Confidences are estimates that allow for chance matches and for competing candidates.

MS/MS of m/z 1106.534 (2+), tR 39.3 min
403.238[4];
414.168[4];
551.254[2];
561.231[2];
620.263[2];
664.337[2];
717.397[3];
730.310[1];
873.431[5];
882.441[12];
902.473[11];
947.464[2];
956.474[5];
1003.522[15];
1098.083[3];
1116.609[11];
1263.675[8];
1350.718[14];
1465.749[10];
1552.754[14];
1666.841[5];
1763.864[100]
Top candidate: DSVFPNSDSFLTGQTNVVER, 99%
PTMs: none; Monoisotopic mass: 2211.0444 Da; Explained intensity: 94%; Neutral mass: 2211.053 Da; Stretches of unproven order: D1-F4, G13-Q14, T15-V17, V18-R20
Fragment matches:
mz,ion
403.238,y3
414.168,PNSD internal
717.397,y6
730.310,b7-NH3
873.431,y16-H2O++
882.441,y16++
902.473,y8
947.464,y17-NH3++
1003.522,y9
1116.609,y10
1263.675,y11
1350.718,y12
1465.749,y13
1552.754,y14
1666.841,y15
1763.864,y16

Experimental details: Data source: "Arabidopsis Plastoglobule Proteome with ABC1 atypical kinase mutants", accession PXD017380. organism=Arabidopsis thaliana. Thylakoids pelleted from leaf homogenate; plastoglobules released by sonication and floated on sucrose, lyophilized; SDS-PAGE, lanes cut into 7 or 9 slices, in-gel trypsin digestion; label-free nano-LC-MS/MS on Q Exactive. Experimental condition: strain: Col-0; time: 2.5 weeks growth; medium: soil, 16 hour photoperiod. Peptides were produced with trypsin as the protease. Data were collected on Q Exactive.